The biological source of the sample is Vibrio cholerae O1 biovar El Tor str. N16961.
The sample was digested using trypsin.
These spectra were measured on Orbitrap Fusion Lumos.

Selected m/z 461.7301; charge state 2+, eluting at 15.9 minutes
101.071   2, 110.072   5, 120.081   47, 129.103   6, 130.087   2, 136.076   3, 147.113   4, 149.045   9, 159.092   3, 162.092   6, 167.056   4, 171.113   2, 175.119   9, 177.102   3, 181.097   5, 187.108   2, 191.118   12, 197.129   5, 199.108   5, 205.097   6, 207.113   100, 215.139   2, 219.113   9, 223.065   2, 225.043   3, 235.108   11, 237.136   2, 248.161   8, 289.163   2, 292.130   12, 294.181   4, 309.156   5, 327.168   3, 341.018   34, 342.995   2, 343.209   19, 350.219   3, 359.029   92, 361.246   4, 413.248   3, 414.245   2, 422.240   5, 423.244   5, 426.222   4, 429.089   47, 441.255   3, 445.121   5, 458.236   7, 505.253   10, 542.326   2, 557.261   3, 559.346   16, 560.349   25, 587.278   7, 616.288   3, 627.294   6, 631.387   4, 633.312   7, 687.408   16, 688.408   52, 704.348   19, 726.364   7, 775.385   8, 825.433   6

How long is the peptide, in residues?
8 amino acid residues.

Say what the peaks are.
120.08: imm. F | 704.35: y6 | 191.12: a2 | 505.25: y4 | 219.11: b2 | 175.12: y1 | 775.39: y7 | 633.31: y5 | 159.09: imm. W | 616.29: y5-NH3 | 101.07: imm. Q

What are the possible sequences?
FAAQGSWR
Confidence in the match: firm, 99%
Not ruled out: n/a

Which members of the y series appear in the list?
y1, y4, y5, y6 and y7.

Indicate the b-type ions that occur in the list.
b2.

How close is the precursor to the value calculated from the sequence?
-0.1 ppm, based on a calculated m/z of 461.7301.